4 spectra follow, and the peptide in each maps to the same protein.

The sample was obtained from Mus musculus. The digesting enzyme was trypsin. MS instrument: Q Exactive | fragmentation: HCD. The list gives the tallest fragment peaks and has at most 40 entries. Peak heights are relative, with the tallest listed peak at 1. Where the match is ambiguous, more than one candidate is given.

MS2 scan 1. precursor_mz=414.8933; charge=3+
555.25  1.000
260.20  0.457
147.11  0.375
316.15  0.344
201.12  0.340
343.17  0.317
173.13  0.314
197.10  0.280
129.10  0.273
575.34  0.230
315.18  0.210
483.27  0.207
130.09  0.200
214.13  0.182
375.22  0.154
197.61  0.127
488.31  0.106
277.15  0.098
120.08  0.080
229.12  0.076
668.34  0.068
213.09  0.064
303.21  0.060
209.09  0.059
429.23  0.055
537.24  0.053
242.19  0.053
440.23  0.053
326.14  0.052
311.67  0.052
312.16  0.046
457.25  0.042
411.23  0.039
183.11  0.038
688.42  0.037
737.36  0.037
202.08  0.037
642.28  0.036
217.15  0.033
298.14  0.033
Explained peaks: 147.11 is y(1); 260.20 is y(2); 375.22 is y(3); 488.31 is y(4); 575.34 is y(5); 688.42 is y(6); 214.13 is b(2); 343.17 is b(3); 440.23 is b(4); 555.25 is b(5); 668.34 is b(6); 129.10 is y(1)-H2O; 130.09 is y(1)-NH3; 242.19 is y(2)-H2O; 197.10 is b(2)-NH3; 326.14 is b(3)-NH3; 537.24 is b(5)-H2O; 737.36 is b(7)-H2O; 315.18 is a(3); 173.13 is internal-LS-CO; 183.11 is internal-LS-H2O; 201.12 is internal-LS; 213.09 is internal-PD; 229.12 is internal-DL; 298.14 is internal-DLS-H2O; 316.15 is internal-DLS; 429.23 is internal-DLSL
Top hit: GREPDLSLDIK
Match probability: 99%
Alternative assignments: -

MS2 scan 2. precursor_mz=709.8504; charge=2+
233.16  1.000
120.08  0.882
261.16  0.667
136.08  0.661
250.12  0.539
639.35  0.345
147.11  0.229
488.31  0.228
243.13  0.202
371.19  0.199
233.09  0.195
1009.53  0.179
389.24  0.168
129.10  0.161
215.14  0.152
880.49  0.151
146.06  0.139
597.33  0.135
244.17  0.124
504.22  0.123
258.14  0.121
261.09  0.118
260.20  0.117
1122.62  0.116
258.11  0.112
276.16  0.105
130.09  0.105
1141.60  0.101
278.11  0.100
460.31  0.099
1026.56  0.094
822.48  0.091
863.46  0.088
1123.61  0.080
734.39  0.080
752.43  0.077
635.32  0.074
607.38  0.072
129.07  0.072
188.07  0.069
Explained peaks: 147.11 is y(1); 260.20 is y(2); 460.31 is y(4); 607.38 is y(5); 822.48 is y(7); 1026.56 is y(9); 1141.60 is y(10); 278.11 is b(2); 129.10 is y(1)-H2O; 130.09 is y(1)-NH3; 1009.53 is y(9)-NH3; 261.09 is b(2)-NH3; 250.12 is a(2); 120.08 is F immonium; 136.08 is Y immonium
Top hit: NYDGFNTFSILK
Match probability: 99%
Alternative assignments: -

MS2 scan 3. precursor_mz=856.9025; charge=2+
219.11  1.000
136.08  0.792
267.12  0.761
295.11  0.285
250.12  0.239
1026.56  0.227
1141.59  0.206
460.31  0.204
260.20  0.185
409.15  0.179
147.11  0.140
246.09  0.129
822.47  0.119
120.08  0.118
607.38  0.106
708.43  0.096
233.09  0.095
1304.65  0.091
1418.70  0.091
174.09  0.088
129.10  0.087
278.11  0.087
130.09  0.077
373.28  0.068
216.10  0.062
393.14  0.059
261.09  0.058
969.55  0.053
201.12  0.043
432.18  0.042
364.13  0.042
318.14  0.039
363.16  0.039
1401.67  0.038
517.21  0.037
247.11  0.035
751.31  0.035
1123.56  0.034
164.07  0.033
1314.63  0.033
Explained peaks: 147.11 is y(1); 260.20 is y(2); 373.28 is y(3); 460.31 is y(4); 607.38 is y(5); 708.43 is y(6); 822.47 is y(7); 969.55 is y(8); 1026.56 is y(9); 1141.59 is y(10); 1304.65 is y(11); 1418.70 is y(12); 295.11 is b(2); 409.15 is b(3); 129.10 is y(1)-H2O; 130.09 is y(1)-NH3; 1401.67 is y(12)-NH3; 267.12 is a(2); 201.12 is internal-SI; 216.10 is internal-NT; 246.09 is internal-MN; 250.12 is internal-NY-CO; 278.11 is internal-NY; 363.16 is internal-FNT; 393.14 is internal-NYD; 120.08 is F immonium; 136.08 is Y immonium
Top hit: YMNYDGFNTFSILK
Match probability: 99%
Alternative assignments: -

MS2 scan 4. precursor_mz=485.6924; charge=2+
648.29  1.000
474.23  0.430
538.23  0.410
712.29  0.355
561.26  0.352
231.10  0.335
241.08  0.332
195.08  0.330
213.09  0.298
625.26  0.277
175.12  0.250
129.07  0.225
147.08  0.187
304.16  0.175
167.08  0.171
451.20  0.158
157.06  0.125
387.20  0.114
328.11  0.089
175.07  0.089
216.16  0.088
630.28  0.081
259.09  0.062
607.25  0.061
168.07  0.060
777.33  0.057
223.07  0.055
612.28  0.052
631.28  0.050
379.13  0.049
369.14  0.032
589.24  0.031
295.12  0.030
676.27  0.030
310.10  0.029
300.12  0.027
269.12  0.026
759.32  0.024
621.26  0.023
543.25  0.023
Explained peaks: 175.12 is y(1); 304.16 is y(2); 451.20 is y(3); 538.23 is y(4); 625.26 is y(5); 712.29 is y(6); 259.09 is b(2); 387.20 is y(3)-CH4SO; 474.23 is y(4)-CH4SO; 561.26 is y(5)-CH4SO; 607.25 is y(5)-H2O; 648.29 is y(6)-CH4SO; 241.08 is b(2)-H2O; 328.11 is b(3)-H2O; 231.10 is a(2)
Top hit: EESSSM(+15.99)ER
Match probability: 99%
Alternative assignments: -

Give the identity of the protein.
Major urinary protein 3 (Mup3, P04939).

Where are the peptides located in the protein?
EESSSMER (23-30), YMNYDGFNTFSILK (103-116), NYDGFNTFSILK (105-116), GREPDLSLDIK (143-153).

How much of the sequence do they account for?
33 of 184 amino acid residues (18%).